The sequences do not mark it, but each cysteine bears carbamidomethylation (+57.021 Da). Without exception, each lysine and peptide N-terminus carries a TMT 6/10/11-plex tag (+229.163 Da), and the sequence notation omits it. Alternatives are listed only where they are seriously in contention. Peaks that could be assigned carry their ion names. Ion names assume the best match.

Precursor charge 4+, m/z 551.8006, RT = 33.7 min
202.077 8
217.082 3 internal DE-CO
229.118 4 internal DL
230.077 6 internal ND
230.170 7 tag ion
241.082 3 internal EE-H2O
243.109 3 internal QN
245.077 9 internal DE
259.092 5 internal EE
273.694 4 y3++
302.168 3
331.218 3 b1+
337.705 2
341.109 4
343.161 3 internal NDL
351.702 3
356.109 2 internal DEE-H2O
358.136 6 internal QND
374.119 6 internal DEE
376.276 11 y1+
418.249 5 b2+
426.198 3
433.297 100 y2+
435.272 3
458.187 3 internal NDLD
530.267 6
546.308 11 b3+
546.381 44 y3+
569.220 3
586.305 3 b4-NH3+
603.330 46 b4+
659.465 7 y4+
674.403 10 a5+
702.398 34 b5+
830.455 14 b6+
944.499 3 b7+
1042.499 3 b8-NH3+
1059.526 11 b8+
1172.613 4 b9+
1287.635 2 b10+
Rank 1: TSQGVQNDLDEEIIGK
Chance of being right: 0.99
Not ruled out: none close
Chemical formula: C88[13C]8H160N22[15N]2O34 | Monoisotopic mass: 2203.1738 Da | Mass error: -0.2 ppm | Explained intensity: 91% | Backbone bonds with an ion: 14 of 15 | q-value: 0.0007 | Observed mass: 2203.173 Da | Order not fixed by the main ion series: none

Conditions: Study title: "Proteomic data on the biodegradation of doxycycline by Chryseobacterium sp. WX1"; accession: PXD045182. The analysed material came from Chryseobacterium sp. P567. The sample: strain: WX1; material: cells; time: 24 h; medium: doxycycline degradation medium. Peptides were generated by digestion with trypsin. Instrument and fragmentation method: Orbitrap Exploris 480, HCD.